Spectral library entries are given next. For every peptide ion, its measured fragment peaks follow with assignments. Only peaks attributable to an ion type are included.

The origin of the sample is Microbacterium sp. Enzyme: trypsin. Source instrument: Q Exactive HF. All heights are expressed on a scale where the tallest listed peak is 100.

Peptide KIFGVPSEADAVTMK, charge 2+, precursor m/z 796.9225
(129.102, 100) y1-H2O
(130.087, 6) y1-NH3
(147.113, 20) y1
(278.153, 6) y2
(318.181, 6) int. IFG
(379.202, 9) y3
(517.348, 35) a5
(545.343, 36) b5
(549.304, 6) y5
(664.344, 19) y6
(1048.496, 94) y10
(1351.653, 24) y13
Confidence in the match: 99%

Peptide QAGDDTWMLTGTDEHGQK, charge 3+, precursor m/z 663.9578
(147.112, 18) y1
(159.077, 10) int. TG
(159.091, 100) immonium W
(172.108, 19) a2
(173.055, 13) int. GD
(182.092, 4) b2-H2O
(183.076, 37) b2-NH3
(187.144, 11) int. LT-CO
(200.103, 7) b2
(215.139, 6) int. LT
(217.080, 12) int. DT
(217.137, 21) int. ML-CO
(245.131, 5) int. ML
(260.139, 5) int. TW-CO
(267.108, 4) int. EH
(288.082, 13) int. GDD
(288.133, 19) int. TW
(290.131, 14) int. WM-CO
(318.127, 7) int. WM
(323.148, 4) int. HGQ
(332.192, 20) y3
(354.140, 7) b4-H2O
(355.125, 6) b4-NH3
(385.147, 4) int. DTW-H2O
(403.161, 5) int. DTW
(469.167, 13) b5-H2O
(469.252, 27) y4
(470.155, 5) b5-NH3
(570.214, 19) b6-H2O
(571.199, 24) b6-NH3
(588.231, 5) b6
(713.322, 13) y6
(756.295, 29) b7-H2O
(774.305, 6) b7
(814.364, 14) y7
(853.379, 6) y8-H2O
(871.390, 61) y8
(887.338, 25) b8-H2O
(954.418, 12) y9-H2O
(972.439, 86) y9
(1067.507, 5) y10-H2O
(1085.514, 32) y10
(1198.552, 5) y11-H2O
Confidence in the match: 99%